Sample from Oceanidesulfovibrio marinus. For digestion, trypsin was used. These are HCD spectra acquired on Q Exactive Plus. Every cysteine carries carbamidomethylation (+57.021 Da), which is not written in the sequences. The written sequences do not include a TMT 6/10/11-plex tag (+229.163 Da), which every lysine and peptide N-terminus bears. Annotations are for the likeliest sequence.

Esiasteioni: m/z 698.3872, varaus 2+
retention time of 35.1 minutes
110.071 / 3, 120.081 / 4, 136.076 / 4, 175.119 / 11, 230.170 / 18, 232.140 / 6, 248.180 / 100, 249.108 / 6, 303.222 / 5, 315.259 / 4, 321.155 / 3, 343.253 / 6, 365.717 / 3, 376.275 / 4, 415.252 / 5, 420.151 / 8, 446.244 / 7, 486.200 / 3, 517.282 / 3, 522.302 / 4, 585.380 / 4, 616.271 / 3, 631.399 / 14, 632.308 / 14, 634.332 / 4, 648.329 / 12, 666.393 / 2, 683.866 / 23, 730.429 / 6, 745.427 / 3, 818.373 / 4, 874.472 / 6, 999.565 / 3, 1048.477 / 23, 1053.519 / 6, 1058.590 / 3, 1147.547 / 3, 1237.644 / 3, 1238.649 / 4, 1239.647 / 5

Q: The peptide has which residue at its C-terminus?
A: Arginine, symbol R.

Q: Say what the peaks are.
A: 136.076 [Imm-Y], 175.119 [y1], 230.170 [intact tag], 315.259 [a1], 321.155 [y2-NH3], 343.253 [b1], 522.302 [y4], 745.427 [b5], 874.472 [b6], 1053.519 [y9], 1058.590 [b8]

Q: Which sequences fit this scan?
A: ISSVEEIAYR (confident, 99%)

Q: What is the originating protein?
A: Glucose-1-phosphate thymidylyltransferase (rfbA, A0A6P1ZM82), residues 248 to 257.

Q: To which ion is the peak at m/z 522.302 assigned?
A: Ion y4 is the peak at m/z 522.302: the last 4 residues (IAYR), charge 1+.

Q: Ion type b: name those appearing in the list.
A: b1, b5, b6 and b8.

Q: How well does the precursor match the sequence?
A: The error is -0.7 ppm, given a calculated m/z of 698.3877.